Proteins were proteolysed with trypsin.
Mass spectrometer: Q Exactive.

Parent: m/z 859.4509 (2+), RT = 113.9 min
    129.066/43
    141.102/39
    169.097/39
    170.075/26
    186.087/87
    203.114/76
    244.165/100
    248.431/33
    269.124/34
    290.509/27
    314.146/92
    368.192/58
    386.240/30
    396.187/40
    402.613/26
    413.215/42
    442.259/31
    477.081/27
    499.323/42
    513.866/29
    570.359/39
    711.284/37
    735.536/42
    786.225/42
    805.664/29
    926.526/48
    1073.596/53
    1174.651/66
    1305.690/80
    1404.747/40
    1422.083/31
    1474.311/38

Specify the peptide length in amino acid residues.
The peptide is 17 residues long.

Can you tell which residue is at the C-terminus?
That is lysine (K).

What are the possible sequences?
1. AGGQVMTFDQLALAAPK (0.99)

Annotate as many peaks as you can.
129.066  b2
141.102  internal-AP-28
169.097  internal-AP
186.087  b3
244.165  y2
314.146  b4
386.240  y4
396.187  b5-17
413.215  b5
499.323  y5
570.359  y6
926.526  y9
1073.596  y10
1174.651  y11
1305.690  y12
1404.747  y13

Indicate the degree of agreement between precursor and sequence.
The expected m/z is 859.4507, making the error +0.2 ppm.